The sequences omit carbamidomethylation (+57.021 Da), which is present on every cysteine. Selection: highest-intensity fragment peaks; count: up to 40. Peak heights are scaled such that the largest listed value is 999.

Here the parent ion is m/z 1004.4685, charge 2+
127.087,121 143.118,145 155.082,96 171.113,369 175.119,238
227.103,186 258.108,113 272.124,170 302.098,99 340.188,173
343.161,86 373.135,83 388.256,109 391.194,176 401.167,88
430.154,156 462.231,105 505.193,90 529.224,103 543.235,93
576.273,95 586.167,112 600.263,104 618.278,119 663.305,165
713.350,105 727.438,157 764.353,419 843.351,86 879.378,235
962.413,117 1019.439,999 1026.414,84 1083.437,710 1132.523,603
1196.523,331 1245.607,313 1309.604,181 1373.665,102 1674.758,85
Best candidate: VAVGDEQLLGM(+15.99)DTSNASER 99%
PTMs: oxidation on M11
Formula: C80H134N24O34S
Calculated mass: 2006.9215 Da
Precursor error: +0.5 ppm
Share of listed intensity explained: 80%
Bonds covered: 12 of 18
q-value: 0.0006
Stretches of unproven order: V1-A2, V3-Q7, S17-E18
Labelled peaks: 1019.439 -> y(10)-CH4SO, 1083.437 -> y(10), 1132.523 -> y(11)-CH4SO, 764.353 -> y(7), 171.113 -> b(2), 1196.523 -> y(11), 1245.607 -> y(12)-CH4SO, 175.119 -> y(1), 879.378 -> y(8), 1309.604 -> y(12), 391.194 -> y(3), 272.124 -> internal VGD, 663.305 -> y(6), 430.154 -> internal GDEQ, 143.118 -> a(2), 962.413 -> y(9)-CH4SO, 258.108 -> internal EQ, 462.231 -> y(4), 1373.665 -> y(13)-CH4SO, 302.098 -> internal GDE, 576.273 -> y(5), 505.193 -> y(9)-NH3 2+, 401.167 -> internal VGDE, 343.161 -> internal AVGD, 1674.758 -> y(16)-CH4SO, 1026.414 -> y(9), 373.135 -> internal DEQ

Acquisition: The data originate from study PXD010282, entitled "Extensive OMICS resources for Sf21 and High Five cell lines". Species listed for the study: Spodoptera frugiperda and Trichoplusia ni. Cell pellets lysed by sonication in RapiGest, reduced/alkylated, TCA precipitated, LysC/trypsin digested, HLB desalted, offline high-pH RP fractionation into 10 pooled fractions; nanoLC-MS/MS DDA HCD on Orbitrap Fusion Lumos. Sample details: strain: Sf21; material: cells; extract: tryptic peptides, high pH reversed-phase prefractionated; method: MaxQuant Andromeda peak list, HCD FTMS. For digestion, trypsin was used. Where isotope peaks gave a fragment's charge, it was converted to its singly charged m/z.